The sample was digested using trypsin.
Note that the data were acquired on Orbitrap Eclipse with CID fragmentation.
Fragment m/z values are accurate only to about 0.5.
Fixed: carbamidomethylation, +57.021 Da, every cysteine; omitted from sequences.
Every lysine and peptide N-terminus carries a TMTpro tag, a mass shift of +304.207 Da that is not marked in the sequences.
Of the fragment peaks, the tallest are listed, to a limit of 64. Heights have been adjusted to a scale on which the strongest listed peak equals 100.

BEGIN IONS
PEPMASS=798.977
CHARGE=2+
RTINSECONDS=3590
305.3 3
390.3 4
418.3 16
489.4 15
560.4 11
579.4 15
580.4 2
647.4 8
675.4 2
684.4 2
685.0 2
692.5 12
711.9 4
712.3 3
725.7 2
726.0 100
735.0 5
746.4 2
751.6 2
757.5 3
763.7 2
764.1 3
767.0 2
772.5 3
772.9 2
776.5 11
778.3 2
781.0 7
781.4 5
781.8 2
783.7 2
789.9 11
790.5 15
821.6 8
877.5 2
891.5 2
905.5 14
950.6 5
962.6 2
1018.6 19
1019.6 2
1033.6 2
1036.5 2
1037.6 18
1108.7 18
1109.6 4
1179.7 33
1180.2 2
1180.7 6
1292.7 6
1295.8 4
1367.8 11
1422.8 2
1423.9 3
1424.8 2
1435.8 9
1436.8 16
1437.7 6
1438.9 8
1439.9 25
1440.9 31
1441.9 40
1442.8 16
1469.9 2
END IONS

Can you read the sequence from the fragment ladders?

The precursor m/z of 798.977 at charge 2+ translates to a neutral mass of 1595.939 Da.

The y series goes from the C-terminus, and its starting value is water plus a proton (19.018):
y2 579.4: +560.4 = tentatively K(+304.21) + Q, order unknown
y3 692.5: +113.1 = L/I
y4 821.6: +129.1 = E
y5 950.6: +129.0 = E
y6 1037.6: +87.0 = S
y7 1108.7: +71.1 = A
y8 1179.7: +71.0 = A
Subtract the last y ion from the whole peptide (MH+): 417.2 = L/I with the terminal +304.21

From a start of one proton (1.007), the b ions read from the N-terminal end:
b1 418.3: +417.3 = L/I with the terminal +304.21
b2 489.4: +71.1 = A
b3 560.4: +71.0 = A
b4 647.4: +87.0 = S
b5 776.5: +129.1 = E
b6 905.5: +129.0 = E
b7 1018.6: +113.1 = L/I
Step from the last b ion to MH+ less water: 560.3 = tentatively K(+304.21) + Q, order unknown

These steps get as far as LAASEEL{560.4}, leaving the gaps open. L is written for L/I.

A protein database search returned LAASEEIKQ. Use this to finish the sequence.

- K[+304.2071]Q: calculated 560.361, observed 560.4
Its calculated mass is 1595.938 Da, and the precursor gives 1595.939.

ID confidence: very strong
Assigned peaks: a1 at 390.3, b1 at 418.3, b2 at 489.4, b3 at 560.4, y2 at 579.4, y2 isotope at 580.4, b4 at 647.4, y3 at 692.5, b8++ at 726.0, b5 at 776.5, prec-H2O++ at 789.9, y4 at 821.6, b6 at 905.5, y5 at 950.6, b7 at 1018.6, y6 at 1037.6, y7 at 1108.7, y7 isotope at 1109.6, y8 at 1179.7